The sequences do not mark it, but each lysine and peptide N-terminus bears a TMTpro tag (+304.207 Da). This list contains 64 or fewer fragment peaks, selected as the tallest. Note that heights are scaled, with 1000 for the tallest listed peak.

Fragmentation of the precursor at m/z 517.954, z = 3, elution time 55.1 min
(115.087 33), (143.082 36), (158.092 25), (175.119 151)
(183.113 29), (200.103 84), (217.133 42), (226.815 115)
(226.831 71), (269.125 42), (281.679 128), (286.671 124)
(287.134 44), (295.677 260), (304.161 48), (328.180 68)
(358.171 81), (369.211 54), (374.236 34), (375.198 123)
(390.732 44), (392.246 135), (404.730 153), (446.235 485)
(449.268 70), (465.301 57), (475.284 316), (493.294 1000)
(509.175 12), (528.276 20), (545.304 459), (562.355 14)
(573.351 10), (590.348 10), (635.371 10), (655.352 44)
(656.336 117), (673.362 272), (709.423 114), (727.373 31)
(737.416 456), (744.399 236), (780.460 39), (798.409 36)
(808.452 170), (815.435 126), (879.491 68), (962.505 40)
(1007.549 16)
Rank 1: STPFAAQVAAER
Reliability: 0.99
Explained intensity: 81%
Peaks accounted for: 493.294 = b2, 446.235 = y4, 545.304 = y5, 737.416 = b4, 475.284 = b2-H2O, 673.362 = y6, 744.399 = y7, 808.452 = b5, 175.119 = y1, 392.246 = b1, 815.435 = y8, 375.198 = y3, 656.336 = y6-NH3, 709.423 = a4, 200.103 = int AQ, 358.171 = y3-NH3, 328.180 = y6-H2O++, 879.491 = b6, 465.301 = a2, 304.161 = y2, 287.134 = y2-NH3, 655.352 = y6-H2O, 962.505 = y9, 780.460 = a5, 798.409 = y8-NH3, 143.082 = int AA, 115.087 = int AA-CO, 727.373 = y7-NH3, 158.092 = y1-NH3, 528.276 = y5-NH3, 1007.549 = b7, 562.355 = a3, 590.348 = b3

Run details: The digest was prepared with trypsin. Acquisition instrument: Orbitrap Fusion Lumos.